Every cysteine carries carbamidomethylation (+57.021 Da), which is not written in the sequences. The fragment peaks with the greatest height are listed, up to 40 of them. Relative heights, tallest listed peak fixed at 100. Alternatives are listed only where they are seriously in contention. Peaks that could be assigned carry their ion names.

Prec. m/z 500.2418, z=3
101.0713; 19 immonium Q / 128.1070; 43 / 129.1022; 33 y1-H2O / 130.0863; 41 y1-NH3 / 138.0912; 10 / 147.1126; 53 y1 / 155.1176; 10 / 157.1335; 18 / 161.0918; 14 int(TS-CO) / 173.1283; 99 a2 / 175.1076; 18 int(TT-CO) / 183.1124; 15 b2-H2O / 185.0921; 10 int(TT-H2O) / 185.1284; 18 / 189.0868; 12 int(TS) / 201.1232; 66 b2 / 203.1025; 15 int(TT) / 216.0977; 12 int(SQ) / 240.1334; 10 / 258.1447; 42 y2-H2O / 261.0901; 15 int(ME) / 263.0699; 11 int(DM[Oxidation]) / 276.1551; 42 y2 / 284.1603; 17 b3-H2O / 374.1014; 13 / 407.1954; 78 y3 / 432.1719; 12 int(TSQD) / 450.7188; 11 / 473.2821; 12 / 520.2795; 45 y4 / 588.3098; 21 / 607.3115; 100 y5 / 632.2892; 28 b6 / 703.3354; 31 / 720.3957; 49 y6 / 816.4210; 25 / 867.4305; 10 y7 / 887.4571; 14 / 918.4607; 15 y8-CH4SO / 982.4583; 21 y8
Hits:
1. VTTSQDM[Oxidation]LSIMEK | 99%
Molecular formula: C61H107N15O24S2 | Monoisotopic mass: 1497.7055 Da | Mass error: -1.3 ppm | Explained intensity: 79% | Bonds covered: 9 of 12 | Source protein: Plasma protease C1 inhibitor (SERPING1, P05155) | Residues: 403-415 | Measured neutral mass: 1497.704 Da | Order not fixed by the main ion series: V1-T2, T3-Q5

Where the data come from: This sample is of Homo sapiens origin. Sample details: extract: depleted plasma, basic reversed-phase peptide fraction; fraction: 4. Enzyme used for proteolysis: trypsin. MS/MS fragmentation: HCD.